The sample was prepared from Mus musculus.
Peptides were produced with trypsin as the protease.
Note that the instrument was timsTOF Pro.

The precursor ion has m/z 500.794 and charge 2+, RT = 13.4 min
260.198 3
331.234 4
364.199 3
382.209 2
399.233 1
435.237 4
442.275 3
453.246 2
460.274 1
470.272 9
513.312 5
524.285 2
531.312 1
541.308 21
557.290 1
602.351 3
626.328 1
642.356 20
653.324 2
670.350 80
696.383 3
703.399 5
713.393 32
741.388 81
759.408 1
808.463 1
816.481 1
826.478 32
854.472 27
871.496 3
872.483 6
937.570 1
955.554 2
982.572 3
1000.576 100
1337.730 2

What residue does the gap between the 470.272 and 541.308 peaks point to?
Observed 71.036, residue mass 71.037, matched to alanine (A).

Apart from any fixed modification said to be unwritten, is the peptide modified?
Yes, it has formylation on the N-terminus.

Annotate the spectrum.
260.20 -> y2 +LK, 331.23 -> y3 +A, 460.27 -> y4 +E, 531.31 -> y5 +A, 602.35 -> y6 +A, 703.40 -> y7 +T, 816.48 -> y8 +I, 399.23 -> b3 +[+27.9949]-RIT, 470.27 -> b4 +A, 541.31 -> b5 +A, 670.35 -> b6 +E, 741.39 -> b7 +A, 854.47 -> b8 +L, 382.21 -> b3-NH3, 453.25 -> b4-NH3, 524.29 -> b5-NH3, 653.32 -> b6-NH3, 442.28 -> a4, 513.31 -> a5, 642.36 -> a6, 713.39 -> a7, 826.48 -> a8, 1000.58 -> prec

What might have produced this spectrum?
* [+27.9949]-RITAAEALK [good, 90%]

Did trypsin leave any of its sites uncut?
The count is 1, after R1.